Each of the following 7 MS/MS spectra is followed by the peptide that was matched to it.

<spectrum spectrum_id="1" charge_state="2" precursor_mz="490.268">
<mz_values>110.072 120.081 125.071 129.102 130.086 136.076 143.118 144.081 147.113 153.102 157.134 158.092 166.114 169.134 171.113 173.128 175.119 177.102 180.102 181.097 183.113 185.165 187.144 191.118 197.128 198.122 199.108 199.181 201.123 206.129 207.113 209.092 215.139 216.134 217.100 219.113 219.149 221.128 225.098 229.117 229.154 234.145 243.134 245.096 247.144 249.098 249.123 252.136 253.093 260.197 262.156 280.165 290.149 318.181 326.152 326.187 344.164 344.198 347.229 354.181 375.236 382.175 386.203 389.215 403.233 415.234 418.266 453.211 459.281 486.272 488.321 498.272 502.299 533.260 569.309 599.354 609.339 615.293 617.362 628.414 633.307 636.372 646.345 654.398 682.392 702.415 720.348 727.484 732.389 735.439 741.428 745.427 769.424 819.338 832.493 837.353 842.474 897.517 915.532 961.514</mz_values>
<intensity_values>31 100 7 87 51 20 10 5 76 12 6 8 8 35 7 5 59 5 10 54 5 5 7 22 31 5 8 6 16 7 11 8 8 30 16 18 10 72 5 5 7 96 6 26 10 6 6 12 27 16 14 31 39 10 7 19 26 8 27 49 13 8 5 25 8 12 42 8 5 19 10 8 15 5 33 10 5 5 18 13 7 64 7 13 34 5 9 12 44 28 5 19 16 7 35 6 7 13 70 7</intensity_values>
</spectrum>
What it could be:
  M(+15.99)PVFAALSK, high
Mods: oxidation on M1
Ion assignments: 120.081 (imm. F) | 129.102 (y1-H2O+) | 130.086 (y1-NH3+) | 147.113 (y1+) | 181.097 (b2-CH4SO+) | 201.123 (y4-NH3++) | 216.134 (y2-H2O+) | 217.100 (a2+) | 234.145 (y2+) | 245.096 (b2+) | 280.165 (b3-CH4SO+) | 290.149 (int FAA) | 318.181 (int VFA) | 326.152 (b3-H2O+) | 344.164 (b3+) | 344.198 (int PVF) | 347.229 (y3+) | 403.233 (int FAAL) | 415.234 (int PVFA) | 418.266 (y4+) | 486.272 (int PVFAA) | 498.272 (b5-CH4SO+) | 569.309 (b6-CH4SO+) | 599.354 (int PVFAAL) | 615.293 (b6-H2O+) | 633.307 (b6+) | 636.372 (y6+) | 682.392 (b7-CH4SO+) | 735.439 (y7+) | 769.424 (b8-CH4SO+) | 832.493 (y8+)

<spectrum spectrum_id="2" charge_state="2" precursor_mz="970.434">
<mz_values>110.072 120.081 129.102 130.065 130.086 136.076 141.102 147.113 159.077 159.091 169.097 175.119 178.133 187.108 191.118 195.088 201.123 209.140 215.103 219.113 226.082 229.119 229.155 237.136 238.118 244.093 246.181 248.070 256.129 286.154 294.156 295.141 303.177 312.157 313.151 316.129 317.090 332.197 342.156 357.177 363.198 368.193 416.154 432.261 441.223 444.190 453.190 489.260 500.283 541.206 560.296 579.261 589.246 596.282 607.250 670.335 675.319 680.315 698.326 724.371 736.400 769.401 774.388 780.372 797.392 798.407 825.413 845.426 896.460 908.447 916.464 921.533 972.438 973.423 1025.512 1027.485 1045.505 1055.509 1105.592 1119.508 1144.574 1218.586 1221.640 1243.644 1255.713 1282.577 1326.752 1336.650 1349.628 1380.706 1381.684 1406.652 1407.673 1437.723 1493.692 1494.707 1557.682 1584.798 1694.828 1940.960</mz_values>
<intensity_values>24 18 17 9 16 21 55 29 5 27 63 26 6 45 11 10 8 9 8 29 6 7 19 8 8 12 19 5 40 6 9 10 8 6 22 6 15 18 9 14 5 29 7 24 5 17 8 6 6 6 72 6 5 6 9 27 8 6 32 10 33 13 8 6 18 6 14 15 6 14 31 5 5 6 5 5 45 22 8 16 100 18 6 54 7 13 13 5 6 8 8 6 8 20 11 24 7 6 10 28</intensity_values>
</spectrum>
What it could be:
  DVPASGMYFM(+15.99)TYEWVK, high
Mods: oxidation on M10
Ion assignments: 120.081 (imm. F) | 129.102 (y1-H2O+) | 130.086 (y1-NH3+) | 136.076 (imm. Y) | 147.113 (y1+) | 159.091 (imm. W) | 187.108 (a2+) | 215.103 (b2+) | 229.155 (y2-NH3+) | 246.181 (y2+) | 312.157 (b3+) | 432.261 (y3+) | 724.371 (y5+) | 825.413 (y6+) | 908.447 (y7-CH4SO+) | 972.438 (y7+) | 1119.508 (y8+) | 1218.586 (y9-CH4SO+) | 1282.577 (y9+) | 1349.628 (y10-CH4SO+) | 1406.652 (y11-CH4SO+) | 1557.682 (y12+)

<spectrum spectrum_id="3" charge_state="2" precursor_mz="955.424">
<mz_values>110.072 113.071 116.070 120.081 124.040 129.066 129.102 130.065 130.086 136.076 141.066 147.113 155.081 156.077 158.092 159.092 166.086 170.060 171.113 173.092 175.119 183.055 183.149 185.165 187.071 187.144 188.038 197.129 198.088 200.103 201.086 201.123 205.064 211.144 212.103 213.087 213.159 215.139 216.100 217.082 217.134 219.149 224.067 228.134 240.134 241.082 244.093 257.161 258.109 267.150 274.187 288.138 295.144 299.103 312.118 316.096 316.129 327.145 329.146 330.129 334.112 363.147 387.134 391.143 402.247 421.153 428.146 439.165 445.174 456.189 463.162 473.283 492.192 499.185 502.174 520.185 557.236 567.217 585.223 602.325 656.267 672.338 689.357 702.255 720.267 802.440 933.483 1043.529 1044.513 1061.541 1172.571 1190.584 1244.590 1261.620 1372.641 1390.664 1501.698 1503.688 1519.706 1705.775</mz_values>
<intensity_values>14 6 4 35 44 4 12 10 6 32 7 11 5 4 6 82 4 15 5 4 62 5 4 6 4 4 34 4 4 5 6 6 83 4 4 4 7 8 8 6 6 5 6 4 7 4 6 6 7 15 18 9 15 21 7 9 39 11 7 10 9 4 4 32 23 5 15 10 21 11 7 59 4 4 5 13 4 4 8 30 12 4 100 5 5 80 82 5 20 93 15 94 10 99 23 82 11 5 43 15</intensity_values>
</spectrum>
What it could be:
  GM(+15.99)WEEAEQMLSEAQVR, high
Mods: oxidation on M2
Ion assignments: 141.066 (b2-CH4SO+) | 158.092 (y1-NH3+) | 159.092 (imm. W) | 173.092 (int EA-CO) | 175.119 (y1+) | 200.103 (int AQ) | 201.086 (int EA) | 201.123 (int LS) | 205.064 (b2+) | 217.082 (int SE) | 228.134 (int QV) | 257.161 (y2-NH3+) | 258.109 (int EQ) | 274.187 (y2+) | 312.118 (int EEA-H2O) | 316.129 (int WE) | 327.145 (b3-CH4SO+) | 329.146 (int AEQ) | 330.129 (int EEA) | 363.147 (a3+) | 391.143 (b3+) | 402.247 (y3+) | 445.174 (int WEE) | 456.189 (b4-CH4SO+) | 463.162 (int M(+15.99)WE) | 473.283 (y4+) | 492.192 (a4+) | 502.174 (b4-H2O+) | 520.185 (b4+) | 602.325 (y5+) | 656.267 (b6-CH4SO+) | 672.338 (y6-NH3+) | 689.357 (y6+) | 702.255 (b6-H2O+) | 720.267 (b6+) | 802.440 (y7+) | 933.483 (y8+) | 1043.529 (y9-H2O+) | 1044.513 (y9-NH3+) | 1061.541 (y9+) | 1172.571 (y10-H2O+) | 1190.584 (y10+) | 1244.590 (y11-NH3+) | 1261.620 (y11+) | 1372.641 (y12-H2O+) | 1390.664 (y12+) | 1501.698 (y13-H2O+) | 1519.706 (y13+) | 1705.775 (y14+)

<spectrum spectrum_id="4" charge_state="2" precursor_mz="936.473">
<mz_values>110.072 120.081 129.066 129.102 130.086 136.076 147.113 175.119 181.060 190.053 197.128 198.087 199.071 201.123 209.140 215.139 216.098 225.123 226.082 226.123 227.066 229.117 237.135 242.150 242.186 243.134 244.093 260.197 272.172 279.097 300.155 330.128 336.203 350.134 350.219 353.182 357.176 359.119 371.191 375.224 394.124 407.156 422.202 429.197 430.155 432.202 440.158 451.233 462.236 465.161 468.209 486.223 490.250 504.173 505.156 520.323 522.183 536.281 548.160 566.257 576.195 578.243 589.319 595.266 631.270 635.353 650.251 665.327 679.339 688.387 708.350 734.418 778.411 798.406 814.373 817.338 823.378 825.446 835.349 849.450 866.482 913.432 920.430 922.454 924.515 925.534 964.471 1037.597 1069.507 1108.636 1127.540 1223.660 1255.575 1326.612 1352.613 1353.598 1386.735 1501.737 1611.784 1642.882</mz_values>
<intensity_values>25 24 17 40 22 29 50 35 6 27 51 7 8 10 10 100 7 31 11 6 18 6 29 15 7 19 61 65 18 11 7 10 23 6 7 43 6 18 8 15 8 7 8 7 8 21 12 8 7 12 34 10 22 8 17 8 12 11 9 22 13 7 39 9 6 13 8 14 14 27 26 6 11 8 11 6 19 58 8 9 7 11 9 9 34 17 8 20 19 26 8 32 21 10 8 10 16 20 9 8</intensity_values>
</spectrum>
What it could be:
  EIQDYDAIVHVVDDLK, high
Mods: none
Ion assignments: 110.072 (imm. H) | 129.102 (y1-H2O+) | 130.086 (y1-NH3+) | 136.076 (imm. Y) | 147.113 (y1+) | 201.123 (int DL-CO) | 209.140 (int VH-CO) | 215.139 (a2+) | 216.098 (int QD-CO) | 225.123 (b2-H2O+) | 229.117 (int DL) | 237.135 (int VH) | 242.150 (int IQ) | 242.186 (y2-H2O+) | 243.134 (b2+) | 244.093 (int QD) | 260.197 (y2+) | 279.097 (int DY) | 300.155 (int DAI) | 330.128 (int VDD) | 336.203 (int VHV) | 350.134 (int YDA) | 350.219 (int IVH) | 353.182 (b3-H2O+) | 357.176 (int IQD) | 371.191 (b3+) | 375.224 (y3+) | 394.124 (int DYD) | 407.156 (int QDY) | 429.197 (int VVDD) | 451.233 (int HVVD) | 465.161 (int DYDA) | 468.209 (b4-H2O+) | 486.223 (b4+) | 490.250 (y4+) | 522.183 (int QDYD) | 589.319 (y5+) | 631.270 (b5-H2O+) | 688.387 (y6+) | 817.338 (b7-H2O+) | 825.446 (y7+) | 835.349 (b7+) | 924.515 (y8+) | 1037.597 (y9+) | 1108.636 (y10+) | 1223.660 (y11+) | 1386.735 (y12+)

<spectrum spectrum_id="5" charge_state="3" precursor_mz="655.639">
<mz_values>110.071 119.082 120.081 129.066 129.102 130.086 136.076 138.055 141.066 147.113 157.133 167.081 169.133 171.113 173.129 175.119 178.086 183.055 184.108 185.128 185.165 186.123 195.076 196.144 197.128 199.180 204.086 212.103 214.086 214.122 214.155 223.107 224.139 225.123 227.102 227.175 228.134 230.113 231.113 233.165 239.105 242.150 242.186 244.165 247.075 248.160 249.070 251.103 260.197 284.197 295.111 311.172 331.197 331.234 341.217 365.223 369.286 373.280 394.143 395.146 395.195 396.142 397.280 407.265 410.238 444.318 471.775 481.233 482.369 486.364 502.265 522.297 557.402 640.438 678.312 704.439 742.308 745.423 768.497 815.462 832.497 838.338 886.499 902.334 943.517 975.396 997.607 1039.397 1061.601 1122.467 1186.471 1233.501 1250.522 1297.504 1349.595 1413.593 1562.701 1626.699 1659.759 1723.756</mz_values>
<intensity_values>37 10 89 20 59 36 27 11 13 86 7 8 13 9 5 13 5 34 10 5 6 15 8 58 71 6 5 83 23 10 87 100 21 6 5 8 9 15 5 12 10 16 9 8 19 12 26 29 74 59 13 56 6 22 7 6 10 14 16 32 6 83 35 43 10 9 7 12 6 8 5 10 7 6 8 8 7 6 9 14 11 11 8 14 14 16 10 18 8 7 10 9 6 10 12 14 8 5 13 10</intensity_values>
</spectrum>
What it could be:
  QLPNVVQFHC(+57.02)SMEM(+15.99)TK, fairly high
  QLPNVVQFHC(+57.02)SM(+15.99)EMTK, very low
Mods: carbamidomethylation on C10 and oxidation on M14
Ion assignments for the leading candidate: 110.071 (imm. H) | 120.081 (imm. F) | 129.102 (y1-H2O+) | 130.086 (y1-NH3+) | 147.113 (y1+) | 214.155 (a2+) | 224.139 (b2-H2O+) | 225.123 (b2-NH3+) | 242.150 (b2+) | 248.160 (y2+) | 311.172 (int PNV) | 331.197 (y3-CH4SO+) | 395.195 (y3+) | 410.238 (int PNVV) | 678.312 (y6-CH4SO+) | 742.308 (y6+) | 838.338 (y7-CH4SO+) | 902.334 (y7+) | 975.396 (y8-CH4SO+) | 1039.397 (y8+) | 1122.467 (y9-CH4SO+) | 1186.471 (y9+) | 1250.522 (y10-CH4SO+) | 1297.504 (y10-NH3+) | 1349.595 (y11-CH4SO+) | 1413.593 (y11+) | 1562.701 (y13-CH4SO+) | 1626.699 (y13+) | 1659.759 (y14-CH4SO+) | 1723.756 (y14+)

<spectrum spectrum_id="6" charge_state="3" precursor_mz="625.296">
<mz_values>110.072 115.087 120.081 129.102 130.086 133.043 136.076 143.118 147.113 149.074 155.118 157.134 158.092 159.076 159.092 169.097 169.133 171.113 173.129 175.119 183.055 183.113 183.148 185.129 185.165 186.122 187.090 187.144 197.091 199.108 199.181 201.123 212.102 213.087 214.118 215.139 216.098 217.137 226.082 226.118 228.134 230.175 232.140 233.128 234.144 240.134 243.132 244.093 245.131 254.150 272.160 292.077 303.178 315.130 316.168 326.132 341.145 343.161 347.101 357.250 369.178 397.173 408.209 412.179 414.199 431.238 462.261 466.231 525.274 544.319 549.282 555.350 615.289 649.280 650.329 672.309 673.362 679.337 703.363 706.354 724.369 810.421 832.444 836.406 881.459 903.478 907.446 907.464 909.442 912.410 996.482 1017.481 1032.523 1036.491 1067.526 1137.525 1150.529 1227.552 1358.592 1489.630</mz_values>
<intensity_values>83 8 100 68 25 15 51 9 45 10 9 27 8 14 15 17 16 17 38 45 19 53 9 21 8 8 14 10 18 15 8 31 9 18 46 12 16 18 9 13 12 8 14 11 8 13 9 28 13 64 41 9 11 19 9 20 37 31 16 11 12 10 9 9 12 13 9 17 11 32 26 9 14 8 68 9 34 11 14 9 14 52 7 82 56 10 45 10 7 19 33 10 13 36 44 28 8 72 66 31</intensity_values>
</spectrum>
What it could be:
  LSALMMC(+57.02)ADAHELQQR, high
Mods: carbamidomethylation on C7
Ion assignments: 110.072 (imm. H) | 133.043 (imm. C(cam)) | 158.092 (y1-NH3+) | 173.129 (a2+) | 175.119 (y1+) | 183.113 (b2-H2O+) | 201.123 (b2+) | 254.150 (b3-H2O+) | 272.160 (b3+) | 303.178 (y2+) | 316.168 (int ALM) | 347.101 (int C(+57.02)AD) | 431.238 (y3+) | 544.319 (y4+) | 673.362 (y5+) | 810.421 (y6+) | 881.459 (y7+) | 996.482 (y8+) | 1067.526 (y9+) | 1227.552 (y10+) | 1358.592 (y11+) | 1489.630 (y12+)

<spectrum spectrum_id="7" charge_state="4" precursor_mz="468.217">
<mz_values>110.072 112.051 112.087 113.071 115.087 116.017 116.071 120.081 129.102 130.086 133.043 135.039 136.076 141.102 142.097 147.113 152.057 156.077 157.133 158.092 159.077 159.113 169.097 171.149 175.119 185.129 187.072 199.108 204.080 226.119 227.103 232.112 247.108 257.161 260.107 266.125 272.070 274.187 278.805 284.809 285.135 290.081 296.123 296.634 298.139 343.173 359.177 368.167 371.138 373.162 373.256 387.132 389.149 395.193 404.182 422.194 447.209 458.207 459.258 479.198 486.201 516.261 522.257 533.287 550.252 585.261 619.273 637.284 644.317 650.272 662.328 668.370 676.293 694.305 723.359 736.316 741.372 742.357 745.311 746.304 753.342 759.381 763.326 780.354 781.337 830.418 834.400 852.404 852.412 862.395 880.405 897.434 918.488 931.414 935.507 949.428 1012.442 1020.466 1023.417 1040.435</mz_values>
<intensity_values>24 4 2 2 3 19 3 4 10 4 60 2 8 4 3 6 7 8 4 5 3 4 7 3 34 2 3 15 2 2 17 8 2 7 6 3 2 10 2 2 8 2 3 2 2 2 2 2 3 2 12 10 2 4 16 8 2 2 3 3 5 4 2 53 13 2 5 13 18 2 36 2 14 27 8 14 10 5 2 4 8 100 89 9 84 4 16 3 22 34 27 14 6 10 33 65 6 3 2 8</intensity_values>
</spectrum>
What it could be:
  HFHQSGSVC(+57.02)APEC(+57.02)VVR, high
Mods: carbamidomethylation on C9 and carbamidomethylation on C13
Ion assignments: 110.072 (imm. H) | 112.087 (imm. R-NH3) | 120.081 (imm. F) | 133.043 (imm. C(cam)) | 141.102 (int AP-CO) | 158.092 (y1-NH3+) | 169.097 (int AP) | 175.119 (y1+) | 199.108 (int PE-CO) | 227.103 (int PE) | 232.112 (int VC(+57.02)-CO) | 257.161 (y2-NH3+) | 260.107 (int VC(+57.02)) | 266.125 (int HQ) | 272.070 (int EC(+57.02)-H2O) | 274.187 (y2+) | 285.135 (b2+) | 290.081 (int EC(+57.02)) | 298.139 (int APE) | 359.177 (int C(+57.02)VV) | 371.138 (int EC(+57.02)V-H2O) | 373.256 (y3+) | 387.132 (int PEC(+57.02)) | 389.149 (int EC(+57.02)V) | 404.182 (b3-H2O+) | 422.194 (b3+) | 486.201 (int PEC(+57.02)V) | 516.261 (y4-NH3+) | 522.257 (a4+) | 533.287 (y4+) | 550.252 (b4+) | 619.273 (b5-H2O+) | 637.284 (b5+) | 644.317 (y5-H2O+) | 662.328 (y5+) | 676.293 (b6-H2O+) | 694.305 (b6+) | 741.372 (y6-H2O+) | 742.357 (y6-NH3+) | 753.342 (a7+) | 759.381 (y6+) | 763.326 (b7-H2O+) | 781.337 (b7+) | 830.418 (y7+) | 852.412 (a8+) | 862.395 (b8-H2O+) | 880.405 (b8+) | 1012.442 (a9+) | 1023.417 (b9-NH3+) | 1040.435 (b9+)

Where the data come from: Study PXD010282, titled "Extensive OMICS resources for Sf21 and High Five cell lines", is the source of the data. Species in the dataset: Spodoptera frugiperda and Trichoplusia ni. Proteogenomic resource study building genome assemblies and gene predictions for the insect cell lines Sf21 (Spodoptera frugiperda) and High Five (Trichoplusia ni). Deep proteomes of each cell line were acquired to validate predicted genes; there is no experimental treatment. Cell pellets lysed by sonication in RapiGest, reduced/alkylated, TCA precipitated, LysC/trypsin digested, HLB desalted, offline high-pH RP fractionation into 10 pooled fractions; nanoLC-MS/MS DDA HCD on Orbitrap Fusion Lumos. Protease for the digest: trypsin. The software merged each recognised isotope cluster into one peak at charge 1.